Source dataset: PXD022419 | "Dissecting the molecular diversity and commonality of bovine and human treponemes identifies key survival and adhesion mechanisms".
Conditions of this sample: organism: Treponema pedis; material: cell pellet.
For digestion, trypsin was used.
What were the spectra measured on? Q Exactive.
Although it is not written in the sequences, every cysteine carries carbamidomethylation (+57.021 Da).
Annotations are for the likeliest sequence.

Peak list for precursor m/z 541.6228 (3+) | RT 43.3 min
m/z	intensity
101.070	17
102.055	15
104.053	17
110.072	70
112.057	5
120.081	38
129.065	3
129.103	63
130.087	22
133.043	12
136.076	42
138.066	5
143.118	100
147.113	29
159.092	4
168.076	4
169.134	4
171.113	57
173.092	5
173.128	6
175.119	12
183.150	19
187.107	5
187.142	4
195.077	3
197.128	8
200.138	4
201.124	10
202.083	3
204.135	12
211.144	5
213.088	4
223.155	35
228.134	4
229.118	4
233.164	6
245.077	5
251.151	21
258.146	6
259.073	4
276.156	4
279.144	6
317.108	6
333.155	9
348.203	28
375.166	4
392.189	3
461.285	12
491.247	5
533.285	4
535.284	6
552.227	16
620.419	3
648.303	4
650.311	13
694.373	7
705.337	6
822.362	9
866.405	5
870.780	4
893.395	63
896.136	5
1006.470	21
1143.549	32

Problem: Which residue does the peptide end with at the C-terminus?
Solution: Lysine [K].

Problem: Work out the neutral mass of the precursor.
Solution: 1621.847 Da, from (m/z − 1.00728) × 3.

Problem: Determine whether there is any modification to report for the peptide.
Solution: No modification to report.

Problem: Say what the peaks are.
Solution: 101.070 (AG-CO internal), 104.053 (imm. M), 110.072 (imm. H), 129.065 (AG internal), 129.103 (y1-H2O), 130.087 (y1-NH3), 133.043 (imm. C(cam)), 143.118 (a2), 147.113 (y1), 169.134 (VP-CO internal), 171.113 (b2), 183.150 (PI-CO internal), 197.128 (VP internal), 211.144 (PI internal), 223.155 (IH-CO internal), 251.151 (IH internal), 348.203 (PIH internal), 375.166 (y3-NH3), 392.189 (y3), 461.285 (PIHI internal), 552.227 (y4), 822.362 (y7), 893.395 (y8), 1006.470 (y9), 1143.549 (y10)

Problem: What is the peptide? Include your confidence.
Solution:
  AVVPIHIAGNVCNMK - 99%

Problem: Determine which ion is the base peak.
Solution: The ion at m/z 143.118 is a2, corresponding to the first 2 residues (AV), charge 1+, minus CO.

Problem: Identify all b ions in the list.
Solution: b2.